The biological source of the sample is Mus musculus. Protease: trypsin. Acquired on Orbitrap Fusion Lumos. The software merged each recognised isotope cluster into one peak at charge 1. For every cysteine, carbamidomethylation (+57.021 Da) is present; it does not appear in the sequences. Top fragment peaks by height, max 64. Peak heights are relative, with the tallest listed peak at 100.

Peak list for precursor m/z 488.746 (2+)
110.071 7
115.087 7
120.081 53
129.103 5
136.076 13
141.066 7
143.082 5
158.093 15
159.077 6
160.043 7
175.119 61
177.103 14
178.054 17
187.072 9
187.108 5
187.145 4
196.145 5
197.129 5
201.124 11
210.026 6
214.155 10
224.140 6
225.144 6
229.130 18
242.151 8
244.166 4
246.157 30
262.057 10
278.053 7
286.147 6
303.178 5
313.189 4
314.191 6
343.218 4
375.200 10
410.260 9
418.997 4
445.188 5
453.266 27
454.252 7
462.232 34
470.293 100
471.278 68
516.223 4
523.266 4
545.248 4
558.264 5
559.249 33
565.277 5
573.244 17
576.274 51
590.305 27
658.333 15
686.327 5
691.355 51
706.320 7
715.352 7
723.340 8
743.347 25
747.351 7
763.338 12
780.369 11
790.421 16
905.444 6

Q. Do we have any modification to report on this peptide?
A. No, none.

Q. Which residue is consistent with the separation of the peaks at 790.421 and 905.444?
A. The gap amounts to 115.023; the matching residue is aspartate (D) at residue mass 115.027.

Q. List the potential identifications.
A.
- ADVTTWQR	99%

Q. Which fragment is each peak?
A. 158.093 = y1-NH3 | 159.077 = a2 | 175.119 = y1 | 187.072 = b2 | 303.178 = y2 | 590.305 = y4 | 691.355 = y5 | 790.421 = y6 | 905.444 = y7

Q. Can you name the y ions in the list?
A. y1, y2, y4, y5, y6 and y7.

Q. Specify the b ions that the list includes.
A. b2.